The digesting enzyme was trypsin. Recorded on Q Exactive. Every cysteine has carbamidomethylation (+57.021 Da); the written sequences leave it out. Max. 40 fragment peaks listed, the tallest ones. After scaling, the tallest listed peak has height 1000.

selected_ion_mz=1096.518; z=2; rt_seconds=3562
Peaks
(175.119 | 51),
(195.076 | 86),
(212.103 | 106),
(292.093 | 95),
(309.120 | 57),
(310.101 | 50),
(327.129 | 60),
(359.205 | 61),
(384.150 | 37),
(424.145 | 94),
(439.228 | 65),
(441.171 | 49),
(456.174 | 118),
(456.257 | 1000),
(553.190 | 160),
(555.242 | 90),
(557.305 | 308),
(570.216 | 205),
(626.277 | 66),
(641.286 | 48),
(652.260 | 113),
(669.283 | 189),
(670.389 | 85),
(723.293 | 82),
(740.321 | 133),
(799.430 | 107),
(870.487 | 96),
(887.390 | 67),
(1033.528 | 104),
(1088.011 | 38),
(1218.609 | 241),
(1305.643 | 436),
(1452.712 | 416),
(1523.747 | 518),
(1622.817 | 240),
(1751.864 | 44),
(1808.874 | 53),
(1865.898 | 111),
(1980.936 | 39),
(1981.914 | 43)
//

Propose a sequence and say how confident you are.
NPDGGEVAFSGQYAEITPPSR (99%)

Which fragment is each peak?
175.119 y1, 195.076 b2-NH3, 212.103 b2, 309.120 b3-H2O, 310.101 b3-NH3, 327.129 b3, 359.205 y3, 384.150 b4, 424.145 b5-NH3, 439.228 y4-NH3, 441.171 b5, 456.174 int. PDGGE, 456.257 y4, 553.190 b6-NH3, 555.242 int. PDGGEV, 557.305 y5, 570.216 b6, 641.286 a7, 652.260 b7-NH3, 669.283 b7, 670.389 y6, 723.293 b8-NH3, 740.321 b8, 799.430 y7, 887.390 b9, 1033.528 y9, 1088.011 precursor-NH3^2, 1218.609 y11, 1305.643 y12, 1452.712 y13, 1523.747 y14, 1622.817 y15, 1751.864 y16, 1808.874 y17, 1865.898 y18, 1980.936 y19

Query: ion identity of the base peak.
m/z: 456.257 | Ion: y4 | Description: the last 4 residues (PPSR), charge 1+